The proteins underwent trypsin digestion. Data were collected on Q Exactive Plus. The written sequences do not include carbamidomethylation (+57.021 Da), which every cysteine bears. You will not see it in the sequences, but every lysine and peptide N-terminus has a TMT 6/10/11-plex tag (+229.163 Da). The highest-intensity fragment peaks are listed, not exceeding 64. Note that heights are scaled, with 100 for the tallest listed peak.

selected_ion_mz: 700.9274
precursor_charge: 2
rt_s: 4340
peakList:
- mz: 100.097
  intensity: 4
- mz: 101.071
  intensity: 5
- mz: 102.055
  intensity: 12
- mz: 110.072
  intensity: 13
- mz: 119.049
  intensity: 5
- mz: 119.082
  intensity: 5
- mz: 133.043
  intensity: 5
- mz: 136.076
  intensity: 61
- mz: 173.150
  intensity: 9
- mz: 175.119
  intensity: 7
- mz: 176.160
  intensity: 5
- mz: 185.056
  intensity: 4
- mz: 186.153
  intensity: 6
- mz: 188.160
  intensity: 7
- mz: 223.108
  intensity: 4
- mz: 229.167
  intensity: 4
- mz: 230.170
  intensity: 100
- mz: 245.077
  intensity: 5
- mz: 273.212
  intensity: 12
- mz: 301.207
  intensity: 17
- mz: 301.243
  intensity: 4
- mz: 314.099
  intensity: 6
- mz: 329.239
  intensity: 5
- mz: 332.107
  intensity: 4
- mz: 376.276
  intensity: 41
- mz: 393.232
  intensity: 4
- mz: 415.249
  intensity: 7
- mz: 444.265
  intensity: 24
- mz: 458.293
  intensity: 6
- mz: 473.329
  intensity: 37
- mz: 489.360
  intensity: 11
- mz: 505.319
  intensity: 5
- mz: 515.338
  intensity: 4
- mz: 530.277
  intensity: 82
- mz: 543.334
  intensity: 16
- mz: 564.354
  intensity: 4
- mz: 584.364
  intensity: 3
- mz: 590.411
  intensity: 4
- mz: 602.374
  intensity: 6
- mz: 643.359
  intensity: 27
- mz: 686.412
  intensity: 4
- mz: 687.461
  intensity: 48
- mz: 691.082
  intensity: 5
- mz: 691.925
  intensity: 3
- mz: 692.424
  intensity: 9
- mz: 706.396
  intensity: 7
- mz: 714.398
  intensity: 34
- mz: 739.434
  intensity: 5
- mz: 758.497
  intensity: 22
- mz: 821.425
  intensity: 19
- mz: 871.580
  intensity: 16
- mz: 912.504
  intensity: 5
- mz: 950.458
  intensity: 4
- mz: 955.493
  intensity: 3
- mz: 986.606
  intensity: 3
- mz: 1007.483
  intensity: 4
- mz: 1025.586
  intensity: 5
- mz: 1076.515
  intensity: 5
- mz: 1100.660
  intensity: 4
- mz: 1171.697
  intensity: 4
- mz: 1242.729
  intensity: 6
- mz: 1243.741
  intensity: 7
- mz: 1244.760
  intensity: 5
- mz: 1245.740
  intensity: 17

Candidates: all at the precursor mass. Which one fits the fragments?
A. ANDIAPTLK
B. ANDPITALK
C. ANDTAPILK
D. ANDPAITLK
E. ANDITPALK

A, which is ANDIAPTLK. Per candidate, the matched b and y ions number 15 for A, 10 for B, 10 for C, 11 for D and 12 for E.

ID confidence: very strong
Peak labels:
230.17 tag ion
273.21 a(1)
301.21 b(1)
376.28 y(1)
415.25 b(2)
489.36 y(2)
530.28 b(3)
590.41 y(3)
643.36 b(4)
687.46 y(4)
691.93 p-H2O^2+
714.40 b(5)
758.50 y(5)
871.58 y(6)
912.50 b(7)
986.61 y(7)
1025.59 b(8)
1100.66 y(8)